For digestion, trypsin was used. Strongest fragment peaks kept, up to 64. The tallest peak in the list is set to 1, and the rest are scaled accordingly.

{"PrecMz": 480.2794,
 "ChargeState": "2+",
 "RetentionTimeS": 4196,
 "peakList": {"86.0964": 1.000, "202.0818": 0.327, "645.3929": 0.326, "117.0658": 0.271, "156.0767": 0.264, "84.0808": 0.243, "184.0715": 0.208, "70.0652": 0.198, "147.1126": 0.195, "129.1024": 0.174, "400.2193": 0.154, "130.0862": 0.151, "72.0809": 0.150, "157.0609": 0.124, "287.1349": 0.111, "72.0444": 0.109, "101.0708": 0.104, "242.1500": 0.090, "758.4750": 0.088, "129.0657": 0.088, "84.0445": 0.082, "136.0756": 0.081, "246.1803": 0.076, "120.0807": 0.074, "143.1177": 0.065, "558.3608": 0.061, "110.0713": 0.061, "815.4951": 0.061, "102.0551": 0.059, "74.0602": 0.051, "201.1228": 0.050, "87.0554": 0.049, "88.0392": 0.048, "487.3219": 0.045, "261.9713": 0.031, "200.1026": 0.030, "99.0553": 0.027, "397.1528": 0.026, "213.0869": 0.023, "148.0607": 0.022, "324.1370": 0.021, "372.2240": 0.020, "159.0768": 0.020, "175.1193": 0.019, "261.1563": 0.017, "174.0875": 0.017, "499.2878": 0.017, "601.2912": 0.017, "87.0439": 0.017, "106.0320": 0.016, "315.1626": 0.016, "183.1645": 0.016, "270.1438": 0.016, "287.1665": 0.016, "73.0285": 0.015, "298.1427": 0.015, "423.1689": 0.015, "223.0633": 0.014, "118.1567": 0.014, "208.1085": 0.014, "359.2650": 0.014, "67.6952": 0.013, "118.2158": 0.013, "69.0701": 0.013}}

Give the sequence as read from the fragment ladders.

The precursor m/z of 480.2794 at charge 2+ translates to a neutral mass of 958.544 Da.

y ladder, read from the C-terminal end, beginning with water plus a proton (19.018):
y1 147.1126: +128.0948 = K
y2 246.1803: +99.0677 = V
y3 359.2650: +113.0847 = L/I
y4 487.3219: +128.0569 = Q
y5 558.3608: +71.0389 = A
y6 645.3929: +87.0321 = S
y7 758.4750: +113.0821 = L/I
y8 815.4951: +57.0201 = G
MH+ - last y ion: 144.06 = S with the terminal +57.02

From a start of one proton (1.007), the b ions read from the N-terminal end:
b2 202.0818: +201.0745 = perhaps N + S (order unknown)
b3 315.1626: +113.0808 = L/I
b? 601.2912: +286.1286 = an unassigned stretch
From: last b ion; to: whole peptide (MH+ - H2O); difference: 340.25 = an unassigned stretch

Record: peptide (cam)-SGISAQLVK, matched; mass 958.545 Da, calculated. The mass differences alone cannot distinguish L from I.

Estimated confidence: probable, 85%
Fragment ions:
86.0964  immonium L/I
202.0818  b2
645.3929  y6
117.0658  a1
84.0808  immonium K-17
184.0715  b2-18
147.1126  y1
129.1024  y1-18
400.2193  ISAQ internal
130.0862  y1-17
72.0809  immonium V
287.1349  SAQ internal
101.0708  immonium Q
242.1500  QL internal
758.4750  y7
84.0445  immonium Q-17
246.1803  y2
558.3608  y5
815.4951  y8
201.1228  IS internal
487.3219  y4
200.1026  AQ internal
159.0768  SA internal
174.0875  a2
601.2912  b6
315.1626  b3
359.2650  y3